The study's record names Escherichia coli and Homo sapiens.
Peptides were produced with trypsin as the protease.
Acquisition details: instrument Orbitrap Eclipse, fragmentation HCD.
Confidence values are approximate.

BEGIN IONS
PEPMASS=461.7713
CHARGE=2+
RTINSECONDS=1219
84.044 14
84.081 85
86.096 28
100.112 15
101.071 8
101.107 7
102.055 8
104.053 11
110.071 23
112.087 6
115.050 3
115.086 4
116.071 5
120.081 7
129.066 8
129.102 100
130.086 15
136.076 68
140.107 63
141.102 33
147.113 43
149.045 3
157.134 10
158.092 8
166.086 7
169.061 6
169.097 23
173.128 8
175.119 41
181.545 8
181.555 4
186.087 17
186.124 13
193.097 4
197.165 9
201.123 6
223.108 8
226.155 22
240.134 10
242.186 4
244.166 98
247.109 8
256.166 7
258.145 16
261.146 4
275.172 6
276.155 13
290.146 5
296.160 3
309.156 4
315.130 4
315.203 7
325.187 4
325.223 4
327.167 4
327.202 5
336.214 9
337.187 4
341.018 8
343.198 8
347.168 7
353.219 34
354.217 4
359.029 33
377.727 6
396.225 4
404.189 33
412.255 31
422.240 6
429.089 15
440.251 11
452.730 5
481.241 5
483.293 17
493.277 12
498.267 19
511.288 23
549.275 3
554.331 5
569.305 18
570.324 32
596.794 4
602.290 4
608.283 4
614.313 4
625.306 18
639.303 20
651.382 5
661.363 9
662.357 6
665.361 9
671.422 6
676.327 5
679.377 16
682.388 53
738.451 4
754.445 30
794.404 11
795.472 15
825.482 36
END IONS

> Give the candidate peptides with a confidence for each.
PAK[+56.0262]SAPAPK
Assignment confidence: 0.90
Other candidates: nothing close

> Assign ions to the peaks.
147.113 = y1, 244.166 = y2, 315.203 = y3, 412.255 = y4, 483.293 = y5, 570.324 = y6, 754.445 = y7, 377.727 = y7++, 825.482 = y8, 169.097 = b2, 353.219 = b3, 440.251 = b4, 511.288 = b5, 679.377 = b7, 129.102 = y1-H2O, 130.086 = y1-NH3, 226.155 = y2-H2O, 422.240 = b4-H2O, 493.277 = b5-H2O, 296.160 = b6-NH3++, 661.363 = b7-H2O, 662.357 = b7-NH3, 141.102 = a2, 325.223 = a3, 651.382 = a7, 240.134 = internal APA, 325.187 = internal AK[+56.0262]S-H2O, 327.167 = internal SAPA, 337.187 = internal APAP, 343.198 = internal AK[+56.0262]S, 84.081 = immonium K-NH3, 101.107 = immonium K

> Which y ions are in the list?
y1, y2, y3, y4, y5, y6, y7 and y8.

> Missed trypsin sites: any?
It has none.

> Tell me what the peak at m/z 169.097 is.
m/z 169.097 represents b2, namely the first 2 residues (PA), charge 1+.